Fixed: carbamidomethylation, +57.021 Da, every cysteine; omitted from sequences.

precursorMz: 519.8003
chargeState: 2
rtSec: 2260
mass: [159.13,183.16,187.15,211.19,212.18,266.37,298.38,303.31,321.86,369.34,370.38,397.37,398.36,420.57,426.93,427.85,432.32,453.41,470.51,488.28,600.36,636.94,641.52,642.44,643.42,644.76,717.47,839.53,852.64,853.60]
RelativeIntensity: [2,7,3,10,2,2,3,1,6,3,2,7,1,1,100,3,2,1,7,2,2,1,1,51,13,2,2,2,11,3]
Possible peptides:
- VSPLPIEQR (0.99)
Modified residues: none; Share of listed intensity explained: 81%; Backbone bonds with an ion: 4 of 8; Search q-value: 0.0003; Measured neutral mass: 1037.586 Da; Order taken from the database: P3-L4, P5-I6, E7-R9
Fragment ions: 432.32 y3 | 642.44 y5 | 321.86 y5^2 | 852.64 y7 | 426.93 y7^2 | 470.51 y8^2 | 187.15 b2 | 397.37 b4 | 266.37 b3-H2O | 398.36 b4 M+1 | 643.42 y5 M+1 | 853.60 y7 M+1

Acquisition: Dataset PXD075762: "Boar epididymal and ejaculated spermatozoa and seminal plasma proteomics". The sample material stems from Sus scrofa domesticus. Sample details: strain: Pietrain; material: epididymal spermatozoa; health: mature fertile; fraction: gel band 17; extract: SDS extraction, SDS-PAGE in-gel tryptic digest. Enzymatic digestion was performed using trypsin. Fragmentation by CID; spectra measured on LTQ Orbitrap Velos. The fragment scans are low resolution (about ±0.5 m/z).